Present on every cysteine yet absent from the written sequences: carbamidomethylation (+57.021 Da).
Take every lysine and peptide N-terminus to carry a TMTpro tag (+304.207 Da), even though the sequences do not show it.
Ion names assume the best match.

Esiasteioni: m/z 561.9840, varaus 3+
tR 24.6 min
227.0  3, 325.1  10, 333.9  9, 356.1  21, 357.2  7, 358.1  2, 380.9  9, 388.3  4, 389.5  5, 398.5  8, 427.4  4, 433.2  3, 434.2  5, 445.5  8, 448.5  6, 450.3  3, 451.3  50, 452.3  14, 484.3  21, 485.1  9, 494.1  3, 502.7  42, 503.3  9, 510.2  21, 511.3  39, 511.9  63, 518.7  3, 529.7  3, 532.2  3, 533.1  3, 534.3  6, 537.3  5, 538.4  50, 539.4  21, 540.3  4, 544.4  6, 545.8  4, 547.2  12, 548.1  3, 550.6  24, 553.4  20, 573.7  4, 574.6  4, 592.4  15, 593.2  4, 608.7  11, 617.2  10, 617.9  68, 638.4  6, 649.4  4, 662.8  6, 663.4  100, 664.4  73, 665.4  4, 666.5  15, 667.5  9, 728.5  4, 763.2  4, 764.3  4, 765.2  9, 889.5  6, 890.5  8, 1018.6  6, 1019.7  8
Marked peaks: 451.3 -> y1, 538.4 -> y2, 666.5 -> y3, 333.9 -> y3(2+), 511.3 -> y6(2+), 547.2 -> y7(2+), 592.4 -> b3, 663.4 -> b4, 380.9 -> b5(2+), 889.5 -> b6, 445.5 -> b6(2+), 1018.6 -> b7, 510.2 -> b7(2+), 617.2 -> b9(2+), 649.4 -> y3-NH3, 452.3 -> y1 M+1, 539.4 -> y2 M+1, 593.2 -> b3 M+1
Rank 1: SSIAPEEQSK
Confidence in the match: confident
Chemical formula: C60[13C]14H124N14[15N]4O25
Error: -2.0 ppm
Bonds covered: 7 of 9
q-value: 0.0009
From protein: Protein lin-28 homolog B (LIN28B, Q6ZN17)
Taxon: Homo sapiens

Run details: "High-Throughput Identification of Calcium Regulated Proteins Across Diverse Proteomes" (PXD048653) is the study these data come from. Sample species: Homo sapiens. Recorded for this sample: strain: HEK293T; material: cell lysate, soluble fraction after heating; treatment: thermal gradient 42-62 °C (PISA); fraction: 2. The digest was prepared with trypsin. Setup: Orbitrap Eclipse, CID. MS2 resolution: low (0.5 m/z tolerance).